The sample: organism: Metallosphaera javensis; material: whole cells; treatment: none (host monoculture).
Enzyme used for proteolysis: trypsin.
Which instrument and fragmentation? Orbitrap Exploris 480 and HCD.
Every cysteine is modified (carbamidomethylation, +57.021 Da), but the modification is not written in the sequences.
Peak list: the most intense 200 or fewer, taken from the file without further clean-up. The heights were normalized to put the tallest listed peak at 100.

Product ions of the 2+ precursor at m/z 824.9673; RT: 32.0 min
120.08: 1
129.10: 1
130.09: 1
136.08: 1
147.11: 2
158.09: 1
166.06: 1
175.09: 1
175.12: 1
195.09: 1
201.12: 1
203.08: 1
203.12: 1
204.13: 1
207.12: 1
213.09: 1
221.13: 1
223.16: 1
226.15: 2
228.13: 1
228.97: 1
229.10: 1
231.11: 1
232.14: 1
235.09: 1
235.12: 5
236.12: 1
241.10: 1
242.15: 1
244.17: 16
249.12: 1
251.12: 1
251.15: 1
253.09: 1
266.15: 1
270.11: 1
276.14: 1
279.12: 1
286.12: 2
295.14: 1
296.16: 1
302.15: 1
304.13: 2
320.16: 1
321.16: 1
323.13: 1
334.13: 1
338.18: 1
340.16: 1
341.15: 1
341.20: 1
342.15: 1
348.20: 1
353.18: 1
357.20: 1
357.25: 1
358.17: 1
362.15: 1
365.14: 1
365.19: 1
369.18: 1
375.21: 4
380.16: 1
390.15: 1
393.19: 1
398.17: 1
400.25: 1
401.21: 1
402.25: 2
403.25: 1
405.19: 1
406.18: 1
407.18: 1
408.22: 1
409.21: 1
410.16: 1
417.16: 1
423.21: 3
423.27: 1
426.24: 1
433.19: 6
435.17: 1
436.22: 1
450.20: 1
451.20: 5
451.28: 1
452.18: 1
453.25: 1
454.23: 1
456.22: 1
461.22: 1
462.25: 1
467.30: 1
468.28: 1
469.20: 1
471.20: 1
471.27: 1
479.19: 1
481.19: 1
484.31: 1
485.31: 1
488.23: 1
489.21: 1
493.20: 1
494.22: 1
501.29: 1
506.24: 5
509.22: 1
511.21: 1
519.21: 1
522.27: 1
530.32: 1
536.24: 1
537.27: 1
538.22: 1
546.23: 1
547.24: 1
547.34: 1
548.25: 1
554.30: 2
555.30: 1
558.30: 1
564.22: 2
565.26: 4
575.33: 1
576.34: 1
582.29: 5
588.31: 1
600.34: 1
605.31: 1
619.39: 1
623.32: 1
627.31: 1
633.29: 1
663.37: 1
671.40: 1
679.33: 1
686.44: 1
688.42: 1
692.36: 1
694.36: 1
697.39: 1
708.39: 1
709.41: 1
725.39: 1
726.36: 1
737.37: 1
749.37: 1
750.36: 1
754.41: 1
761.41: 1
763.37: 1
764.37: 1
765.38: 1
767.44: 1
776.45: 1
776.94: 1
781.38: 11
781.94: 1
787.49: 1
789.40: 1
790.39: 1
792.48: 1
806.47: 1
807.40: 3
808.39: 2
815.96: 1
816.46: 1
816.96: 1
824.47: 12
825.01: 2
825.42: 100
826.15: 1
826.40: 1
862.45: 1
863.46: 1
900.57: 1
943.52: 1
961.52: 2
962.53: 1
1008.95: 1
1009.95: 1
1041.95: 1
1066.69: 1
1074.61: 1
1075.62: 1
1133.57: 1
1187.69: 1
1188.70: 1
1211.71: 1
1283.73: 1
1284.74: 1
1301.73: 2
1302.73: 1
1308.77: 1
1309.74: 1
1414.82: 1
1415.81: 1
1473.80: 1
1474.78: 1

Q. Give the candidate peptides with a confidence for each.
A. PHLNLIVIGHVDHGK
Confidence: 99%

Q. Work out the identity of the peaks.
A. 129.10 -> y(1)-H2O; 130.09 -> y(1)-NH3; 147.11 -> y(1); 204.13 -> y(2); 207.12 -> a(2); 235.12 -> b(2); 236.12 -> b(2) 13C; 341.20 -> y(3); 348.20 -> b(3); 456.22 -> y(4); 462.25 -> b(4); 537.27 -> y(5)-H2O; 547.34 -> a(5); 555.30 -> y(5); 558.30 -> b(5)-NH3; 575.33 -> b(5); 576.34 -> b(5) 13C; 671.40 -> b(6)-NH3; 688.42 -> b(6); 692.36 -> y(6); 749.37 -> y(7); 750.36 -> y(7) 13C; 767.44 -> y(14)-H2O²⁺; 776.45 -> y(14)²⁺; 776.94 -> y(14)²⁺ 13C; 787.49 -> b(7); 815.96 -> precursor-H2O²⁺; 816.46 -> precursor-NH3²⁺; 816.96 -> precursor-NH3²⁺ 13C; 862.45 -> y(8); 863.46 -> y(8) 13C; 900.57 -> b(8); 943.52 -> y(9)-H2O; 961.52 -> y(9); 962.53 -> y(9) 13C; 1074.61 -> y(10); 1075.62 -> y(10) 13C; 1187.69 -> y(11); 1188.70 -> y(11) 13C; 1283.73 -> y(12)-H2O; 1284.74 -> y(12)-H2O 13C; 1301.73 -> y(12); 1302.73 -> y(12) 13C; 1308.77 -> b(12); 1414.82 -> y(13)

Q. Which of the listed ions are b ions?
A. b2, b3, b4, b5, b6, b7, b8 and b12.

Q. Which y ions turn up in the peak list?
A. y1, y2, y3, y4, y5, y6, y7, y8, y9, y10, y11, y12, y13 and y14.